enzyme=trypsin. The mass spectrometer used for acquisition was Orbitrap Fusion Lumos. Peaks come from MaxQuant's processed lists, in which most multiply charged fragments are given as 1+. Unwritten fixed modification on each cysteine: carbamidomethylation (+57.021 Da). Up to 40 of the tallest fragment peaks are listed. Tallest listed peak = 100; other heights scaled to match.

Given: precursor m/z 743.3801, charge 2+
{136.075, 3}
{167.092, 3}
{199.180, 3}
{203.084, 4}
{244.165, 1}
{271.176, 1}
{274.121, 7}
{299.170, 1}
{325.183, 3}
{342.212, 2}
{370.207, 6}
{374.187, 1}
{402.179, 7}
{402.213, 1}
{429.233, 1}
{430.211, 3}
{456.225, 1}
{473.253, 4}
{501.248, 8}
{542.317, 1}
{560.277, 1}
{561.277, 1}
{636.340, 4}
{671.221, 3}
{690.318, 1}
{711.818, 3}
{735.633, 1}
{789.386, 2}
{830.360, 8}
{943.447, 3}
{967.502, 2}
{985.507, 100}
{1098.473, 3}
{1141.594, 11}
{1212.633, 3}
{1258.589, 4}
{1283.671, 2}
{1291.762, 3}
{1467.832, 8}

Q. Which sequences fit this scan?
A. MAAAGVPVVEGYHGK
Match probability: 99%

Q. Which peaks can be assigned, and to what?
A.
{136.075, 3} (immonium Y)
{167.092, 3} (?)
{199.180, 3} (?)
{203.084, 4} (b2)
{244.165, 1} (?)
{271.176, 1} (?)
{274.121, 7} (b3)
{299.170, 1} (int(AAGV))
{325.183, 3} (int(AGVP))
{342.212, 2} (?)
{370.207, 6} (?)
{374.187, 1} (a5)
{402.179, 7} (b5)
{402.213, 1} (?)
{429.233, 1} (?)
{430.211, 3} (?)
{456.225, 1} (?)
{473.253, 4} (a6)
{501.248, 8} (b6)
{542.317, 1} (?)
{560.277, 1} (?)
{561.277, 1} (y5)
{636.340, 4} (?)
{671.221, 3} (?)
{690.318, 1} (y6)
{711.818, 3} (?)
{735.633, 1} (?)
{789.386, 2} (y7)
{830.360, 8} (?)
{943.447, 3} (?)
{967.502, 2} (y9-H2O)
{985.507, 100} (y9)
{1098.473, 3} (?)
{1141.594, 11} (y11)
{1212.633, 3} (y12)
{1258.589, 4} (?)
{1283.671, 2} (y13)
{1291.762, 3} (?)
{1467.832, 8} (?)

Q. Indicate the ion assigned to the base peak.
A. mz=985.507; ion=y9; description=the last 9 residues (PVVEGYHGK), charge 1+